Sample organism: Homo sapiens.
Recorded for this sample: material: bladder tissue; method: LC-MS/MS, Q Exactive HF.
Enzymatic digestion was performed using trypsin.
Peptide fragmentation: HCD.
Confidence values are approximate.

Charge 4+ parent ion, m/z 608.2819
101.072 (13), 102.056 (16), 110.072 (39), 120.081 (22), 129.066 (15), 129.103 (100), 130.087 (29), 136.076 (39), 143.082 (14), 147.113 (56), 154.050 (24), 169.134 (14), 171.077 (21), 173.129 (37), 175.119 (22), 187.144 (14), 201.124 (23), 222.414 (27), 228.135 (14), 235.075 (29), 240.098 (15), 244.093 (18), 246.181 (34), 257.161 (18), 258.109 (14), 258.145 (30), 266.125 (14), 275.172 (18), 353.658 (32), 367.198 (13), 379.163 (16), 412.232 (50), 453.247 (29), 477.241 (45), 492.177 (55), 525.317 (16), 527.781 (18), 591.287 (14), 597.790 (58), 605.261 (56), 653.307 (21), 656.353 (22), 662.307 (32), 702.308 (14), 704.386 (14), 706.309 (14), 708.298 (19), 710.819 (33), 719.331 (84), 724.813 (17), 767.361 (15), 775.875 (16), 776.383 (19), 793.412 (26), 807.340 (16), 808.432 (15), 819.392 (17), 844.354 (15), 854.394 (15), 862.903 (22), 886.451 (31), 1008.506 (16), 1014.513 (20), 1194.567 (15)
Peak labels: {"y(1)": 147.113, "y(2)": 275.172, "y(3)": 412.232, "y(4)": 525.317, "y(5)": 656.353, "y(6)": 793.412, "y(8)": 1008.506, "y(10)": 1194.567, "y(10)++": 597.790, "y(11)++": 662.307, "y(12)++": 719.331, "y(13)++": 775.875, "y(14)++": 819.392, "y(15)++": 862.903, "b(2)": 235.075, "b(4)": 492.177, "b(5)": 605.261, "b(6)": 706.309, "y(1)-H2O": 129.103, "y(1)-NH3": 130.087, "y(2)-H2O": 257.161, "y(2)-NH3": 258.145, "y(6)-NH3": 776.383, "y(11)-H2O++": 653.307, "y(12)-NH3++": 710.819, "y(13)-NH3++": 767.361, "y(15)-NH3++": 854.394, "b(2)-CH4SO": 171.077, "SL-CO internal": 173.129, "SL internal": 201.124, "LN internal": 228.135, "EQ-H2O internal": 240.098, "NE internal": 244.093, "EQ internal": 258.109, "HQ internal": 266.125, "Imm-Q": 101.072, "Imm-E": 102.056, "Imm-H": 110.072}
Shortlist:
#1 SM(+15.99)EQLTSSLNEGENTHMIHQK, probability 99%
Elemental formula: C98H160N30O38S2
Error: +1.4 ppm
Share of listed intensity explained: 67%
Source protein: Elongation factor-like GTPase 1 (EFL1, Q7Z2Z2)
Observed mass: 2429.098 Da